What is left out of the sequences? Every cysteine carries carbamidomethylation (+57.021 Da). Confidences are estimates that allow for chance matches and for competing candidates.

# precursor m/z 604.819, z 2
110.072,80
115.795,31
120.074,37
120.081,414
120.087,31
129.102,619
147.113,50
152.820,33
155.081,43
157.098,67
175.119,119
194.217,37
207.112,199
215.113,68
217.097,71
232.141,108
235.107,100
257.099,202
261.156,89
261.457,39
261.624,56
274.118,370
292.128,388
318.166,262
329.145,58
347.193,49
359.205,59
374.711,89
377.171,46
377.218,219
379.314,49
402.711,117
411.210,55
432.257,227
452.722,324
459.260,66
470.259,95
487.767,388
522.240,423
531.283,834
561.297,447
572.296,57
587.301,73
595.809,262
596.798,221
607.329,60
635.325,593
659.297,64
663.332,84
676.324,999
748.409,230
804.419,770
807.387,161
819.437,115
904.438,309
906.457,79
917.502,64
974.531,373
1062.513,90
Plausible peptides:
- FSGLKDETVGR | 0.99
Molecular formula: C52H85N15O18; Calculated mass: 1207.6197 Da; Matched intensity: 61%; Protein match: Protein XRP2 (RP2, O75695); Protein positions: 42-52; Species: Homo sapiens
Ions assigned:
110.072,80 "none"
115.795,31 "none"
120.074,37 "none"
120.081,414 "imm(F)"
120.087,31 "none"
129.102,619 "int. VG-CO"
147.113,50 "none"
152.820,33 "none"
155.081,43 "none"
157.098,67 "int. VG"
175.119,119 "y1"
194.217,37 "none"
207.112,199 "a2"
215.113,68 "y2-NH3"
217.097,71 "b2-H2O"
232.141,108 "y2"
235.107,100 "b2"
257.099,202 "none"
261.156,89 "none"
261.457,39 "none"
261.624,56 "none"
274.118,370 "b3-H2O"
292.128,388 "b3"
318.166,262 "none"
329.145,58 "none"
347.193,49 "none"
359.205,59 "none"
374.711,89 "none"
377.171,46 "none"
377.218,219 "none"
379.314,49 "none"
402.711,117 "y7(2+)"
411.210,55 "none"
432.257,227 "y4"
452.722,324 "none"
459.260,66 "y8(2+)"
470.259,95 "none"
487.767,388 "y9(2+)"
522.240,423 "none"
531.283,834 "y10(2+)"
561.297,447 "y5"
572.296,57 "none"
587.301,73 "none"
595.809,262 "prec-H2O(2+)"
596.798,221 "none"
607.329,60 "none"
635.325,593 "none"
659.297,64 "y6-NH3"
663.332,84 "none"
676.324,999 "y6"
748.409,230 "none"
804.419,770 "y7"
807.387,161 "none"
819.437,115 "none"
904.438,309 "none"
906.457,79 "none"
917.502,64 "y8"
974.531,373 "y9"
1062.513,90 "none"

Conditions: The sample derives from Homo sapiens. Peptide fragmentation: HCD.